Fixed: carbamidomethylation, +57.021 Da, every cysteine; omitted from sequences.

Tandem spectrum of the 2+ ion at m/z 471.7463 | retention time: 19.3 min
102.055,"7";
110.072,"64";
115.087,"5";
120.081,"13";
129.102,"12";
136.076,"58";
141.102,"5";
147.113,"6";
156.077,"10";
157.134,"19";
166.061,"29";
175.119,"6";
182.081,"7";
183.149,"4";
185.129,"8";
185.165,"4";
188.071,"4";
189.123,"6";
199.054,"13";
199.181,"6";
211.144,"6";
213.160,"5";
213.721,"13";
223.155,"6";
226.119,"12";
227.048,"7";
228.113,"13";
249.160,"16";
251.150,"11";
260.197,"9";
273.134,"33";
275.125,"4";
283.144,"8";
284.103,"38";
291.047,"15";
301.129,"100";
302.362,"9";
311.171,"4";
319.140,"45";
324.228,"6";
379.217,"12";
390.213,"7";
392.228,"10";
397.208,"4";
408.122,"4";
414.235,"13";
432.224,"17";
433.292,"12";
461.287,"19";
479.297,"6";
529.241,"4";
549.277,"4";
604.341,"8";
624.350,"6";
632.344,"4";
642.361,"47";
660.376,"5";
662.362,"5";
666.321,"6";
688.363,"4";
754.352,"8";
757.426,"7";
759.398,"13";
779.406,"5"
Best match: YHPILHY
Assignment confidence: good
Other candidates: none
Modifications: none | Chemical formula: C47H63N11O10 | Precursor mass error: +2.2 ppm | Explained intensity: 50% | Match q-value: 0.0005 | Termini: one end was not made by the enzyme | Order not fixed by the main ion series: P3-I4
What each peak is:
- 182.08: y1+
- 319.14: y2+
- 432.22: y3+
- 642.36: y5+
- 390.21: y6++
- 301.13: b2+
- 624.35: b5+
- 273.13: a2+
- 183.15: internal-PI-CO
- 211.14: internal-PI
- 223.16: internal-LH-CO
- 251.15: internal-LH
- 324.23: internal-PIL
- 461.29: internal-HPIL
- 110.07: imm. H
- 136.08: imm. Y

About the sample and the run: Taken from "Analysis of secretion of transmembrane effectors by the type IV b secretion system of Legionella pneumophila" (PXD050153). Organism of origin: Legionella pneumophila. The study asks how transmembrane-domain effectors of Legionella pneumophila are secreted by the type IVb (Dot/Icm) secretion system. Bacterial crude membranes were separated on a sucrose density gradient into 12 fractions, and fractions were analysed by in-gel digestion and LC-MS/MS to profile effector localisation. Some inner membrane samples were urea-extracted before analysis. For digestion, trypsin was used. Acquisition: HCD on Q Exactive.